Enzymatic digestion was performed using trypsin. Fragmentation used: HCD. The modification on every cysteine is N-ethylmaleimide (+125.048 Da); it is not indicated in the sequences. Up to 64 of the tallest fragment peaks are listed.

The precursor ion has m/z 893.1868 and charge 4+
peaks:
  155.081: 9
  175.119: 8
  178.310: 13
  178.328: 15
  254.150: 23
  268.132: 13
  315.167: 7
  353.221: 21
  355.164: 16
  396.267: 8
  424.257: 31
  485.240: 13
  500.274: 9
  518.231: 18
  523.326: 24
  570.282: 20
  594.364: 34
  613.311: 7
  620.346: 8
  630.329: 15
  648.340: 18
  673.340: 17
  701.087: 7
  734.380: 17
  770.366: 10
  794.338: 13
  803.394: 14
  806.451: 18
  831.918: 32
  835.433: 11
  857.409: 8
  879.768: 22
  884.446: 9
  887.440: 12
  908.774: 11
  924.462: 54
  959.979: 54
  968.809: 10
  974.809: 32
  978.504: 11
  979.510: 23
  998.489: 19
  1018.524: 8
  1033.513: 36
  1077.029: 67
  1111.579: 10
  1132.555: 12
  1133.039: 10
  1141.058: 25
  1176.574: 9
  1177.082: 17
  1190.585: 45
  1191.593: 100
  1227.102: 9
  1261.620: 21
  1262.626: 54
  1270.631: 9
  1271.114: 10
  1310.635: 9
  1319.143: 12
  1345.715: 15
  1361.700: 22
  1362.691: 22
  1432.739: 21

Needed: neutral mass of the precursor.
3568.718 Da, which is the difference m/z − 1.00728 multiplied by 4.

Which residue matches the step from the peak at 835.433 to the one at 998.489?
Gap: 163.056 | Match: tyrosine (Y) | Residue mass: 163.063

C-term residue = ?
R, arginine.

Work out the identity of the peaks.
155.081 -> int. GP, 175.119 -> y1, 315.167 -> b3, 355.164 -> b4-NH3, 485.240 -> int. PSTAQ, 500.274 -> y4, 518.231 -> b5-NH3, 620.346 -> a6, 630.329 -> b6-H2O, 648.340 -> b6, 673.340 -> y11++, 734.380 -> y6, 831.918 -> y14++, 835.433 -> y7, 879.768 -> y24+++, 887.440 -> y15-NH3++, 908.774 -> y25+++, 924.462 -> y16++, 959.979 -> y17++, 974.809 -> y27+++, 998.489 -> y8, 1033.513 -> y18++, 1077.029 -> y19++, 1111.579 -> y9, 1132.555 -> b32+++, 1141.058 -> y20++, 1176.574 -> y21++, 1177.082 -> y21++ M+1, 1190.585 -> precursor+++, 1227.102 -> y22++, 1261.620 -> y23-H2O++, 1270.631 -> y23++, 1310.635 -> y24-NH3++, 1319.143 -> y24++

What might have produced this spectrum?
QSVGYLPTSPSTAQSFAGQGPYPHLYTPHPMPR
How sure: high